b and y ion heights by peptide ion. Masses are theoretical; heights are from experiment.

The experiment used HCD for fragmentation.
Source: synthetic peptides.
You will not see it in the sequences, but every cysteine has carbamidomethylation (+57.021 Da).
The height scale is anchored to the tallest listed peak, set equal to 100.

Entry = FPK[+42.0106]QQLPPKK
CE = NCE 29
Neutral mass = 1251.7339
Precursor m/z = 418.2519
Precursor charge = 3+
| Product m/z | Relative [%] | ion |
| --- | --- | --- |
| 147.113 | 6 | y1 |
| 235.160 | 12 | y4++ |
| 245.128 | 2 | b2 |
| 272.150 | 13 | b4++ |
| 275.208 | 5 | y2 |
| 336.179 | 4 | b5++ |
| 372.261 | 26 | y3 |
| 415.234 | 11 | b3 |
| 469.313 | 100 | y4 |
| 543.293 | 22 | b4 |
| 553.340 | 9 | y9++ |
| 582.397 | 2 | y5 |
| 671.351 | 35 | b5 |
| 784.435 | 2 | b6 |
//

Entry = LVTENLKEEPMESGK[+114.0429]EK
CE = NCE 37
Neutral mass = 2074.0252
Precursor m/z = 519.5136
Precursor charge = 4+
| Product m/z | Relative [%] | ion |
| --- | --- | --- |
| 147.113 | 11 | y1 |
| 213.160 | 41 | b2 |
| 259.650 | 3 | y3++ |
| 276.155 | 18 | y2 |
| 314.207 | 4 | b3 |
| 331.677 | 5 | y5++ |
| 464.261 | 3 | b8++ |
| 510.245 | 5 | y8++ |
| 518.293 | 29 | y3 |
| 528.782 | 6 | b9++ |
| 557.293 | 7 | b5 |
| 575.315 | 46 | y4 |
| 577.309 | 6 | b10++ |
| 662.347 | 100 | y5 |
| 670.377 | 6 | b6 |
| 703.335 | 5 | y11++ |
| 759.877 | 3 | y12++ |
| 791.389 | 52 | y6 |
| 922.430 | 13 | y7 |
| 927.515 | 6 | b8 |
| 1019.483 | 16 | y8 |
| 1056.557 | 11 | b9 |
| 1148.525 | 3 | y9 |
| 1277.568 | 4 | y10 |
//

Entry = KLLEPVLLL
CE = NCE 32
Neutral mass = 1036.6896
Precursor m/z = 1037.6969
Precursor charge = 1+
| Product m/z | Relative [%] | ion |
| --- | --- | --- |
| 242.186 | 14 | b2 |
| 355.270 | 18 | b3 |
| 358.270 | 15 | y3 |
| 484.313 | 69 | b4 |
| 554.391 | 72 | y5 |
| 680.434 | 60 | b6 |
| 793.518 | 94 | b7 |
| 906.602 | 100 | b8 |
//

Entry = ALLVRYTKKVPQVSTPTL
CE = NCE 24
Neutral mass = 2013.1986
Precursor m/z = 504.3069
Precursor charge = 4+
| Product m/z | Relative [%] | ion |
| --- | --- | --- |
| 132.102 | 100 | y1 |
| 185.128 | 29 | b2 |
| 233.150 | 7 | y2 |
| 298.213 | 5 | b3 |
| 330.202 | 5 | y3 |
| 466.626 | 1 | b12+++ |
| 528.659 | 5 | b14+++ |
| 537.345 | 4 | b9++ |
| 562.342 | 64 | b15+++ |
| 586.879 | 8 | b10++ |
| 594.693 | 11 | b16+++ |
| 599.364 | 5 | y11++ |
| 610.700 | 6 | y16+++ |
| 628.375 | 39 | b17+++ |
| 699.435 | 4 | b12++ |
| 748.969 | 9 | b13++ |
| 792.485 | 9 | b14++ |
| 843.009 | 51 | b15++ |
//

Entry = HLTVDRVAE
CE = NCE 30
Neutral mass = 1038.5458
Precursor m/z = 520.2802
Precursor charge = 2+
| Product m/z | Relative [%] | ion |
| --- | --- | --- |
| 148.060 | 1 | y1 |
| 219.098 | 2 | y2 |
| 251.150 | 64 | b2 |
| 352.198 | 3 | b3 |
| 361.701 | 3 | b6++ |
| 411.235 | 3 | b7++ |
| 446.754 | 7 | b8++ |
| 474.267 | 7 | y4 |
| 566.293 | 2 | b5 |
| 589.294 | 4 | y5 |
| 688.362 | 11 | y6 |
| 789.410 | 100 | y7 |
| 902.494 | 37 | y8 |
//

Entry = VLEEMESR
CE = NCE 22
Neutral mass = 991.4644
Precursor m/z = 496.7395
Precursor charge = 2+
| Product m/z | Relative [%] | ion |
| --- | --- | --- |
| 175.119 | 1 | y1 |
| 213.160 | 52 | b2 |
| 262.151 | 7 | y2 |
| 342.202 | 8 | b3 |
| 390.663 | 5 | y6++ |
| 391.194 | 7 | y3 |
| 447.205 | 13 | y7++ |
| 471.245 | 4 | b4 |
| 522.234 | 12 | y4 |
| 602.285 | 1 | b5 |
| 651.277 | 25 | y5 |
| 780.319 | 100 | y6 |
| 893.403 | 14 | y7 |
//

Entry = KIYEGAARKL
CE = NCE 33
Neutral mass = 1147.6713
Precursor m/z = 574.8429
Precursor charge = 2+
| Product m/z | Relative [%] | ion |
| --- | --- | --- |
| 242.186 | 8 | b2 |
| 260.197 | 1 | y2 |
| 405.250 | 3 | b3 |
| 416.298 | 1 | y3 |
| 454.253 | 7 | y8++ |
| 487.335 | 2 | y4 |
| 509.296 | 4 | b9++ |
| 510.795 | 3 | y9++ |
| 534.292 | 2 | b4 |
| 558.372 | 3 | y5 |
| 615.394 | 28 | y6 |
| 744.436 | 24 | y7 |
| 889.489 | 3 | b8 |
| 907.500 | 100 | y8 |
| 1020.584 | 30 | y9 |
//

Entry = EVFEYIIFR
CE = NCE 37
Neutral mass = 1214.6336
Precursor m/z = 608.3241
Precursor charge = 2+
| Product m/z | Relative [%] | ion |
| --- | --- | --- |
| 175.119 | 33 | y1 |
| 229.118 | 27 | b2 |
| 322.187 | 26 | y2 |
| 376.187 | 4 | b3 |
| 435.271 | 47 | y3 |
| 505.229 | 2 | b4 |
| 548.355 | 51 | y4 |
| 711.419 | 100 | y5 |
| 840.461 | 54 | y6 |
| 987.530 | 71 | y7 |
| 1086.598 | 2 | y8 |
//

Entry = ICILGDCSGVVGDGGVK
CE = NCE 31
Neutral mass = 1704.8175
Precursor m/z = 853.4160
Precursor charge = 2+
| Product m/z | Relative [%] | ion |
| --- | --- | --- |
| 147.113 | 5 | y1 |
| 246.181 | 1 | y2 |
| 274.122 | 100 | b2 |
| 303.203 | 2 | y3 |
| 360.224 | 24 | y4 |
| 387.206 | 46 | b3 |
| 475.251 | 10 | y5 |
| 500.290 | 4 | b4 |
| 532.273 | 36 | y6 |
| 631.341 | 26 | y7 |
| 660.317 | 4 | y14++ |
| 716.859 | 1 | y15++ |
| 730.409 | 3 | y8 |
| 787.431 | 12 | y9 |
| 874.463 | 14 | y10 |
| 1034.494 | 17 | y11 |
| 1075.491 | 1 | b10 |
| 1149.521 | 14 | y12 |
| 1206.542 | 59 | y13 |
| 1319.626 | 35 | y14 |
| 1432.710 | 13 | y15 |
//

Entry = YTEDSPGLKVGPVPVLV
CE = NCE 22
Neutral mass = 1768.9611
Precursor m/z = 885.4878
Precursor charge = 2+
| Product m/z | Relative [%] | ion |
| --- | --- | --- |
| 231.170 | 17 | y2 |
| 265.118 | 4 | b2 |
| 394.161 | 5 | b3 |
| 427.292 | 100 | y4 |
| 509.188 | 13 | b4 |
| 587.882 | 3 | y12++ |
| 596.220 | 35 | b5 |
| 623.413 | 2 | y6 |
| 672.346 | 7 | b13++ |
| 680.434 | 13 | y7 |
| 720.872 | 10 | b14++ |
| 753.432 | 3 | y15++ |
| 770.406 | 85 | b15++ |
| 779.503 | 7 | y8 |
| 803.956 | 2 | y16++ |
| 826.948 | 100 | b16++ |
| 863.378 | 16 | b8 |
| 907.598 | 15 | y9 |
| 991.473 | 6 | b9 |
| 1090.542 | 13 | b10 |
| 1174.756 | 41 | y12 |
| 1261.788 | 8 | y13 |
| 1343.684 | 68 | b13 |
| 1376.815 | 2 | y14 |
| 1505.857 | 2 | y15 |
| 1539.805 | 3 | b15 |
//

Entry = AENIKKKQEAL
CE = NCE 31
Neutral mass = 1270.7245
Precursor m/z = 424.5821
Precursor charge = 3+
| Product m/z | Relative [%] | ion |
| --- | --- | --- |
| 132.102 | 100 | y1 |
| 201.087 | 90 | b2 |
| 203.139 | 33 | y2 |
| 315.130 | 45 | b3 |
| 422.766 | 20 | y7++ |
| 470.782 | 55 | b8++ |
| 479.308 | 41 | y8++ |
| 535.304 | 71 | b9++ |
| 536.330 | 96 | y9++ |
| 570.822 | 35 | b10++ |
| 588.335 | 22 | y5 |
| 600.851 | 92 | y10++ |
| 716.430 | 39 | y6 |
| 844.525 | 69 | y7 |
| 940.557 | 24 | b8 |
//

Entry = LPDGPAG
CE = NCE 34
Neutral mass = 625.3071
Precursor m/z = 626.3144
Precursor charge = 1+
| Product m/z | Relative [%] | ion |
| --- | --- | --- |
| 147.076 | 5 | y2 |
| 211.144 | 14 | b2 |
| 244.129 | 36 | y3 |
| 301.151 | 27 | y4 |
| 326.171 | 16 | b3 |
| 383.193 | 22 | b4 |
| 416.178 | 6 | y5 |
| 480.245 | 5 | b5 |
| 513.230 | 100 | y6 |
| 551.282 | 21 | b6 |
//